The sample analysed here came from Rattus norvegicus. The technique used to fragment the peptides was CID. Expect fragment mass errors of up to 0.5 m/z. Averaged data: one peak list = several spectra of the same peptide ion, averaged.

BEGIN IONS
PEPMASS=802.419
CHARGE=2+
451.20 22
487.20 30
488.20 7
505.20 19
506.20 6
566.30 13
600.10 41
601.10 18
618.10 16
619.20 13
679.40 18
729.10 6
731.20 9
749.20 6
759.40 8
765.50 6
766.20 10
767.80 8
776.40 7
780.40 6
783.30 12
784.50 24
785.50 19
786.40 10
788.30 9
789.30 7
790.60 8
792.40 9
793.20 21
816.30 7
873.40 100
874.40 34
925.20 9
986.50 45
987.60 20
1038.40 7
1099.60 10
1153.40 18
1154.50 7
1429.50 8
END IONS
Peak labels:
m/z 873.40: y7
m/z 986.50: y8
m/z 600.10: b5-18
m/z 874.40: y7 M+1
m/z 487.20: b4-18
m/z 451.20: y3
m/z 793.20: precursor-18^2
m/z 987.60: y8 M+1
m/z 505.20: b4
m/z 679.40: y5
m/z 1153.40: b10
m/z 601.10: b5-18 M+1
m/z 618.10: b5
m/z 566.30: y4
m/z 1099.60: y9
m/z 925.20: b8
m/z 731.20: b6 or y12^2
m/z 788.30: b7
m/z 1429.50: b12
m/z 1154.50: b10 M+1
m/z 1038.40: b9
m/z 816.30: y6
m/z 488.20: b4-18 M+1
m/z 506.20: b4 M+1
Hits:
#1 C(pyrocam)LFTLLGHLDYIR [99%]
Modifications: cyclised carbamidomethylation on C1; Intensity explained: 76%